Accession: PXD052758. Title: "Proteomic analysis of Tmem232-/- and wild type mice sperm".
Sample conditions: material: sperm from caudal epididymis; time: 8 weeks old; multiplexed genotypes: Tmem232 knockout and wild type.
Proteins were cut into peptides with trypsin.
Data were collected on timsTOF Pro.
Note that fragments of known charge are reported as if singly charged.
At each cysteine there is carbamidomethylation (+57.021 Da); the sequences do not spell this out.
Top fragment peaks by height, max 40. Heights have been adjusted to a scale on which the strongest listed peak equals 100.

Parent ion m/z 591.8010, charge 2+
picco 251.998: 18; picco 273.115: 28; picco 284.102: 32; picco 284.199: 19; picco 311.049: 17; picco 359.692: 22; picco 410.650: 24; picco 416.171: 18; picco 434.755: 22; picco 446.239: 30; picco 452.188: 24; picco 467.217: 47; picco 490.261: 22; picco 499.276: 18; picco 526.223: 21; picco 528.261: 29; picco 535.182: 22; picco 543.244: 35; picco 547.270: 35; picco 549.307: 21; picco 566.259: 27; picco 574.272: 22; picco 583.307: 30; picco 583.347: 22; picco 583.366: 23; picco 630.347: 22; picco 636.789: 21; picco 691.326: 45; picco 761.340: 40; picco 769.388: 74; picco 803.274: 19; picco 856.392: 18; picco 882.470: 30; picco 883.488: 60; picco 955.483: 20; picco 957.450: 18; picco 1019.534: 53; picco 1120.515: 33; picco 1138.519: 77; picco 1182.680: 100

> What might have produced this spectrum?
{"YHLGYGMTIK": "very high"}

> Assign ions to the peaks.
549.31 y5, 691.33 b6, 769.39 y7, 882.47 y8, 1019.53 y9

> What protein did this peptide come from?
Alpha-1-antitrypsin 1-6 (Serpina1f, Q9DCQ7), residues 226 to 235.

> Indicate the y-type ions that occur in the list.
y5, y7, y8 and y9.